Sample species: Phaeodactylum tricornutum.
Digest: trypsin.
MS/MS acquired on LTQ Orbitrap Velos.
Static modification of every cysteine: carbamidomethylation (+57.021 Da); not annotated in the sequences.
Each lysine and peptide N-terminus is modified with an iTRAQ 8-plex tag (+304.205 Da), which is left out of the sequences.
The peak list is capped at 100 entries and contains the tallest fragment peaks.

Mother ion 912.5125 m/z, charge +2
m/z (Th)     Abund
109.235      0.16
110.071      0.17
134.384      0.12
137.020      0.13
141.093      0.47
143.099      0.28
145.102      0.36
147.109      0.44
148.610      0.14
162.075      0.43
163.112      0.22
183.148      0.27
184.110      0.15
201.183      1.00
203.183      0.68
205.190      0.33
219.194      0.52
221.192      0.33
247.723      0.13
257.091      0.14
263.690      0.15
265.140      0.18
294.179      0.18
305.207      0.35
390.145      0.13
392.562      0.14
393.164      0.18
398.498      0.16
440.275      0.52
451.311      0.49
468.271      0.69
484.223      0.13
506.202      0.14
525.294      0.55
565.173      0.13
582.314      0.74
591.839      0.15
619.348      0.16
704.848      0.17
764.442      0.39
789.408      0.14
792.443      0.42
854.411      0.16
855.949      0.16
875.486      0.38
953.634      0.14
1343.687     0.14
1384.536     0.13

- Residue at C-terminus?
  K = lysine.

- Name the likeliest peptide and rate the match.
  YGGPIM[+15.9949]VTFSK (confidence 98%)

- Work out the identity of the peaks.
  451.31 = y1; 468.27 = b1; 525.29 = b2; 582.31 = b3; 792.44 = b5; 875.49 = b6-CH4SO; 440.28 = a1; 305.21 = cleaved tag

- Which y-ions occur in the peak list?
  y1.